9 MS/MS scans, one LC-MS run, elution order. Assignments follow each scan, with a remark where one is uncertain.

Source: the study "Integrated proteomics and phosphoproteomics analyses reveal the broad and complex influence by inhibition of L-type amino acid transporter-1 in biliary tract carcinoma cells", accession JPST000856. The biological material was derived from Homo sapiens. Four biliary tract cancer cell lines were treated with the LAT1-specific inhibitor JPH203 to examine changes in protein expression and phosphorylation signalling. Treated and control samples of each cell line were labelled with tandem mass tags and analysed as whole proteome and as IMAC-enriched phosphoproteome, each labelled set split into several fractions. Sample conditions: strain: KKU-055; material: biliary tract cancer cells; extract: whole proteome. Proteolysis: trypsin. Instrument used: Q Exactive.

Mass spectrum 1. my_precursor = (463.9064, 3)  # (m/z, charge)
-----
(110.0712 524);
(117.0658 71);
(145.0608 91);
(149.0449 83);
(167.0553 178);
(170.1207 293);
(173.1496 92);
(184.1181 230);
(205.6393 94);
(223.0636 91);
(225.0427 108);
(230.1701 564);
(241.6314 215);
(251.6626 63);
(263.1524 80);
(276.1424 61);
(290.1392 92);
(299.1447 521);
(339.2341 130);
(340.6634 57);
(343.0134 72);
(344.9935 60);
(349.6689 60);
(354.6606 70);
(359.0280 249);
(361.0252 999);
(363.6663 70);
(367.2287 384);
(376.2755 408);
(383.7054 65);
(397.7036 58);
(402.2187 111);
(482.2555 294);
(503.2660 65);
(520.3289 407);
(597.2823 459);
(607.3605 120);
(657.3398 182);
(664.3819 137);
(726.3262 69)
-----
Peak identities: 376.2755 y1 | 520.3289 y3 | 607.3605 y4 | 664.3819 y5 | 367.2287 b1 | 184.1181 b1++ | 482.2555 b2 | 241.6314 b2++ | 597.2823 b3 | 299.1447 b3++ | 726.3262 b4 | 363.6663 b4++ | 251.6626 y3-H2O++ | 290.1392 b3-H2O++ | 354.6606 b4-H2O++ | 339.2341 a1 | 117.0658 int(GS-CO) | 145.0608 int(GS) | 110.0712 immonium H | 230.1701 tag ion
Leading candidate: [TMT6plex]-HDN[Deamidated]EGSGSK[TMT6plex]
Estimated confidence: confident
Chemical formula: C51[13C]8H94N14[15N]2O22 | Mass error: +2.6 ppm | Order not fixed by the main ion series: G7-S8

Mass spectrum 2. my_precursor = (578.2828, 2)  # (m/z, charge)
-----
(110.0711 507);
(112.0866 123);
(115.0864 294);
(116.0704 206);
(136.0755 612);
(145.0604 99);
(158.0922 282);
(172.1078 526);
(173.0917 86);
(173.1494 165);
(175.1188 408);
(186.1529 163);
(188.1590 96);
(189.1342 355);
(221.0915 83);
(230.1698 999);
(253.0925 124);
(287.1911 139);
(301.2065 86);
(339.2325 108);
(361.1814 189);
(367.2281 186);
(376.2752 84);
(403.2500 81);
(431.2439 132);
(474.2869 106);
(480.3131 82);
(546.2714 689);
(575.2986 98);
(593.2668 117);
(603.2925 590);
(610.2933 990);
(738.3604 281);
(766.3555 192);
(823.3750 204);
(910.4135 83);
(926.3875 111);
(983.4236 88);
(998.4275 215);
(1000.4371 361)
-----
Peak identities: 189.1342 y1 | 610.2933 y6 | 287.1911 b1 | 431.2439 b3 | 546.2714 b4 | 603.2925 b5 | 766.3555 b6 | 823.3750 b7 | 910.4135 b8 | 172.1078 y1-NH3 | 593.2668 y6-NH3 | 403.2500 a3 | 575.2986 a5 | 738.3604 a6 | 145.0604 int(GS) | 221.0915 int(GY) | 136.0755 immonium Y | 230.1698 tag ion
Leading candidate: [TMT6plex]-GGSDGYGSGR[Methyl]
Estimated confidence: probable
Chemical formula: C44[13C]4H75N14[15N]O18 | Mass error: -0.7 ppm | Order not fixed by the main ion series: G2-S3

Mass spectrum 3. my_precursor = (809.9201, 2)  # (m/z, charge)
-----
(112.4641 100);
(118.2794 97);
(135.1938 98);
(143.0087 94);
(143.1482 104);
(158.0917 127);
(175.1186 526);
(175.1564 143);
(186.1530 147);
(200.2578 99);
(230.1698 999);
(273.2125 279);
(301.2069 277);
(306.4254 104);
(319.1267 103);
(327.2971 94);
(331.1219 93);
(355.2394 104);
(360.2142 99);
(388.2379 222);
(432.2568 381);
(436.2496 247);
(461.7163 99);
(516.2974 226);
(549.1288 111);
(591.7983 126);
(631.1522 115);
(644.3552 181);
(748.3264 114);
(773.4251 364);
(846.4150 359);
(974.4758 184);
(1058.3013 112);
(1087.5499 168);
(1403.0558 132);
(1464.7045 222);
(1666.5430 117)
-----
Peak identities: 175.1186 y1 | 773.4251 y6 | 301.2069 b1 | 388.2379 b2 | 516.2974 b3 | 644.3552 b4 | 846.4150 b6 | 974.4758 b7 | 1087.5499 b8 | 158.0917 y1-NH3 | 273.2125 a1 | 331.1219 int(QSN[Deamidated]) | 230.1698 tag ion
Leading candidate: [TMT6plex]-ASQQSN[Deamidated]QIQTQR
Estimated confidence: confident
Chemical formula: C62[13C]4H112N21[15N]O25 | Mass error: -1.1 ppm | Order not fixed by the main ion series: S5-N6, Q9-Q11

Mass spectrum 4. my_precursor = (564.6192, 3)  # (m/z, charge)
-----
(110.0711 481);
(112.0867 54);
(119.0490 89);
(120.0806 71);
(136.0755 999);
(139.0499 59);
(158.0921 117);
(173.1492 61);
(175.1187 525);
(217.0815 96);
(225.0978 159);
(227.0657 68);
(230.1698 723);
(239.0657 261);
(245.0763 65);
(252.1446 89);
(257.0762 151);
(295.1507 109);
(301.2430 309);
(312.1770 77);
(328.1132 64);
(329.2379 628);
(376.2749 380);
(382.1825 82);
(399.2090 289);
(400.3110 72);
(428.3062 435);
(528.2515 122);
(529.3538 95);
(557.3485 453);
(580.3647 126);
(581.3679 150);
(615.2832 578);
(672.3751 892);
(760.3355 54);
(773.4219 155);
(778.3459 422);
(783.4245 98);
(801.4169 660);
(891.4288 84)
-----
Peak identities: 175.1187 y1 | 312.1770 y2 | 399.2090 y3 | 528.2515 y4 | 615.2832 y5 | 778.3459 y6 | 891.4288 y7 | 329.2379 b1 | 428.3062 b2 | 557.3485 b3 | 672.3751 b4 | 801.4169 b5 | 158.0921 y1-NH3 | 295.1507 y2-NH3 | 382.1825 y3-NH3 | 760.3355 y6-H2O | 301.2430 a1 | 400.3110 a2 | 529.3538 a3 | 773.4219 a5 | 217.0815 int(SE) | 225.0978 int(SH) | 227.0657 int(EN[Deamidated]-H2O) | 245.0763 int(EN[Deamidated]) | 110.0711 immonium H | 112.0867 immonium R-NH3 | 136.0755 immonium Y | 230.1698 tag ion
Leading candidate: [TMT6plex]-VVEN[Deamidated]EIYSESHR
Estimated confidence: confident
Chemical formula: C70[13C]4H115N18[15N]O26 | Mass error: -0.4 ppm | Order not fixed by the main ion series: none

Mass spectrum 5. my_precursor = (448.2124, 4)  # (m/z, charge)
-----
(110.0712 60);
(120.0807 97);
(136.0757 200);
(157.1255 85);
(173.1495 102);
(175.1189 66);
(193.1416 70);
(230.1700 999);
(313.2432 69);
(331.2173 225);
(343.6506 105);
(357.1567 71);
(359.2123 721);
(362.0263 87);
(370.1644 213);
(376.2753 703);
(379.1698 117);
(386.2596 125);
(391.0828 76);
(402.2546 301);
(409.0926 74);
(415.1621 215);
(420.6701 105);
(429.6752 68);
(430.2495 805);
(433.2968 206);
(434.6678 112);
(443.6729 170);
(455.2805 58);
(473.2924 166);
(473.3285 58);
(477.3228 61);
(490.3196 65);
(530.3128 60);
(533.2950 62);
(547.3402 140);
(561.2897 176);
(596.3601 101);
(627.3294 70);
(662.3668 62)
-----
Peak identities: -
Leading candidate: not identified

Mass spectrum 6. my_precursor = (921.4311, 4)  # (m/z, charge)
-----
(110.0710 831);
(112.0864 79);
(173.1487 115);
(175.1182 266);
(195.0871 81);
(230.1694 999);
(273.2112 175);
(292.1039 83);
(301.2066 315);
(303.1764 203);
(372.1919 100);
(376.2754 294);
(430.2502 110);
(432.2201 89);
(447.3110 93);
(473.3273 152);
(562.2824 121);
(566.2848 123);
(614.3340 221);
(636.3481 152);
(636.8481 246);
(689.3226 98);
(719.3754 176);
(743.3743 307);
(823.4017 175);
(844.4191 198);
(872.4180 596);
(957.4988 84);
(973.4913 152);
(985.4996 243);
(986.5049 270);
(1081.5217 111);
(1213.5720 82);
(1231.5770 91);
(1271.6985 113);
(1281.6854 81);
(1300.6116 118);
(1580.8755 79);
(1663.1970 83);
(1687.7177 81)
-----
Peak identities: 175.1182 y1 | 303.1764 y2 | 432.2201 y3 | 689.3226 y5 | 1271.6985 y8 | 636.3481 y8++ | 301.2066 b1 | 614.3340 b4 | 743.3743 b5 | 872.4180 b6 | 985.4996 b7 | 273.2112 a1 | 844.4191 a6 | 195.0871 int(HG) | 110.0710 immonium H | 112.0864 immonium R-NH3 | 230.1694 tag ion | 636.8481 y8++ 13C | 986.5049 b7 13C
Leading candidate: [TMT6plex]-APSEEELHGDQTDFGQGSQS[Phospho]PQK[TMT6plex]QEEQR as its M+2 isotope
Estimated confidence: likely
Next best: [TMT6plex]-APSEEELHGDQTDFGQGS[Phospho]QSPQK[TMT6plex]QEEQR as its M+2 isotope (unlikely); [TMT6plex]-APSEEELHGDQT[Phospho]DFGQGSQSPQK[TMT6plex]QEEQR as its M+2 isotope (unlikely)

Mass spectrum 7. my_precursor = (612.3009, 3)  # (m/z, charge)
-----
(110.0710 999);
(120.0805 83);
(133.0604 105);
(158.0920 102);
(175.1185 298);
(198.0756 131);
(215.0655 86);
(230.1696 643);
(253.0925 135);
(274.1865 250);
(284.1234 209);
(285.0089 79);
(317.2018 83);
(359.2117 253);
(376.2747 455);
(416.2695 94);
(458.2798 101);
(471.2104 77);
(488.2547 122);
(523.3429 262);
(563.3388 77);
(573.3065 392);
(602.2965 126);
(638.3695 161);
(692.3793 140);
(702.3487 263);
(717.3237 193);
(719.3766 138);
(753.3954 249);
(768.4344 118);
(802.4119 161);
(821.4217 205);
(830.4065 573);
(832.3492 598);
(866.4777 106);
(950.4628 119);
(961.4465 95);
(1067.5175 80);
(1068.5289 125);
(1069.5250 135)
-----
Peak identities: 376.2747 y1 | 523.3429 y2 | 638.3695 y3 | 753.3954 y4 | 866.4777 y5 | 359.2117 b1 | 488.2547 b2 | 602.2965 b3 | 717.3237 b4 | 832.3492 b5 | 253.0925 int(DH) | 110.0710 immonium H | 120.0805 immonium F | 230.1696 tag ion
Leading candidate: [TMT6plex]-EENN[Deamidated]DHLDDFK[TMT6plex]
Estimated confidence: confident
Chemical formula: C73[13C]8H121N17[15N]2O29 | Mass error: +1.2 ppm | Order not fixed by the main ion series: none

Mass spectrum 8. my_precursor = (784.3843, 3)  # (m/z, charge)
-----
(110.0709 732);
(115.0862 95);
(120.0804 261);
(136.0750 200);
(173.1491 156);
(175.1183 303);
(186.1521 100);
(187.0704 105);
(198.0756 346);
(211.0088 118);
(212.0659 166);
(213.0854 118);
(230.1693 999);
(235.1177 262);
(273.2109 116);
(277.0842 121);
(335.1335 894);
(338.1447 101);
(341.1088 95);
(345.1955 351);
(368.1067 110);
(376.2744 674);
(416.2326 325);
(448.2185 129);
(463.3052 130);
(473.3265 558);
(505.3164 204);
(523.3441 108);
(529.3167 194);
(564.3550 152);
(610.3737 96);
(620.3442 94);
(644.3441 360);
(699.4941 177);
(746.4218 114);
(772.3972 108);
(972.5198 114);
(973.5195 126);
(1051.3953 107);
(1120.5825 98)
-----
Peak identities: 376.2744 y1 | 505.3164 y2 | 620.3442 y3 | 345.1955 b1 | 416.2326 b2 | 529.3167 b3 | 644.3441 b4 | 772.3972 b5 | 230.1693 tag ion
Leading candidate: [TMT6plex]-DAIN[Deamidated]QGMDEELERDEK[TMT6plex]
Estimated confidence: confident
Chemical formula: C91[13C]8H161N23[15N]2O38S | Mass error: -2.3 ppm | Order not fixed by the main ion series: G6-R13

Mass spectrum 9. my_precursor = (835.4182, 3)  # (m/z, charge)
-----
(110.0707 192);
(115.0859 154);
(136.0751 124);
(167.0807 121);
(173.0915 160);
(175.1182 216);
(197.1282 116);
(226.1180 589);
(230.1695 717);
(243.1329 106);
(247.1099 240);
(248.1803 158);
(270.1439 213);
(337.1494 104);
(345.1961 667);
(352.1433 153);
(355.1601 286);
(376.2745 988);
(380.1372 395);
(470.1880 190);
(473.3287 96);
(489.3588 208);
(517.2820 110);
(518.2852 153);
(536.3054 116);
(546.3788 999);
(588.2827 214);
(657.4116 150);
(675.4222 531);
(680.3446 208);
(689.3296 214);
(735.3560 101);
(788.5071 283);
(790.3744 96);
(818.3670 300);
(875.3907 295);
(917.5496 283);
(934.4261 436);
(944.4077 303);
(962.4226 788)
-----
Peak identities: 376.2745 y1 | 489.3588 y2 | 546.3788 y3 | 675.4222 y4 | 788.5071 y5 | 917.5496 y6 | 345.1961 b1 | 588.2827 b3 | 689.3296 b4 | 818.3670 b5 | 875.3907 b6 | 962.4226 b7 | 657.4116 y4-H2O | 944.4077 b7-H2O | 790.3744 a5 | 934.4261 a7 | 226.1180 int(PQ) | 243.1329 int(EL) | 337.1494 int(PQE-H2O) | 355.1601 int(PQE) | 470.1880 int(PQED) | 230.1695 tag ion
Leading candidate: [TMT6plex]-N[Deamidated]ENTEGSPQEDGVELEGLK[TMT6plex]
Estimated confidence: probable
Chemical formula: C99[13C]8H172N24[15N]2O42 | Mass error: -0.2 ppm | Order not fixed by the main ion series: E2-N3, P8-V13